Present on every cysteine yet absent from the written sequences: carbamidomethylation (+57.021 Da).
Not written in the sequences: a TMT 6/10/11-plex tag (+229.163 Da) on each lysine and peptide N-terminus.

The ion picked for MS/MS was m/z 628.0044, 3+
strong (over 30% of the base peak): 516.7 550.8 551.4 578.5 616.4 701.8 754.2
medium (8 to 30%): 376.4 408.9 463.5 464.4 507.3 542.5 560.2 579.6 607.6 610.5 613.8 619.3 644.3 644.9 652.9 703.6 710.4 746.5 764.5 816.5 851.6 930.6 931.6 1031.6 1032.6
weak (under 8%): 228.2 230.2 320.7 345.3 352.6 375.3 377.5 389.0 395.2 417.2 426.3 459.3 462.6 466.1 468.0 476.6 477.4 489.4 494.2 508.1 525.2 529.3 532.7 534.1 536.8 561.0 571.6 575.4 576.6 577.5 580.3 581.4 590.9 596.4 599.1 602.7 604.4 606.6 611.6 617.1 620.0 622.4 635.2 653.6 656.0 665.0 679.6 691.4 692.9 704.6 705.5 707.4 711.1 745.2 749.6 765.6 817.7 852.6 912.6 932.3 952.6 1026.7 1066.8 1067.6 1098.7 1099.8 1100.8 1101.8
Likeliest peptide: VM(ox)VQINTSGEDSK (almost certain)
Mods: oxidation on M2; Calculated mass: 1880.9919 Da; Protein: Pyridoxal phosphate homeostasis protein (Plpbp, Q9Z2Y8); Position in protein: 141-153; Protein's organism: Mus musculus
Interpreted peaks: 376.4 = y1, 377.5 = y1 isotope, 408.9 = b5(2+), 426.3 = y6(2+), 463.5 = y2, 464.4 = y2 isotope, 507.3 = b7-18(2+), 516.7 = b7(2+), 550.8 = b8-18(2+), 560.2 = b8(2+), 575.4 = b3, 578.5 = y3, 652.9 = b10(2+), 703.6 = b4, 704.6 = b4 isotope, 707.4 = y4, 710.4 = b11(2+), 746.5 = y5-18, 754.2 = b12(2+), 764.5 = y5, 765.6 = y5 isotope, 816.5 = b5, 851.6 = y6, 852.6 = y6 isotope, 930.6 = b6, 952.6 = y7, 1031.6 = b7

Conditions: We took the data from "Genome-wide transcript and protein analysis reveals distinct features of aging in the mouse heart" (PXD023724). In terms of species, the sample is from Mus musculus. Cross-sectional aging study of hearts from genetically diverse Diversity Outbred mice at 6, 12 and 18 months of age, combining transcriptome and TMT proteome data to find age-related changes and genetic loci modulating them. Ten mice of mixed age and sex were labelled per TMT 10-plex batch, and each batch was fractionated. Experimental condition: strain: Diversity Outbred; material: heart; mixed in run: 10 mice of ages 6, 12 and 18 months, both sexes. The sample was digested using trypsin. Peptides were fragmented with CID and the spectra were recorded on Orbitrap Fusion. Fragment tolerance: 0.5 m/z.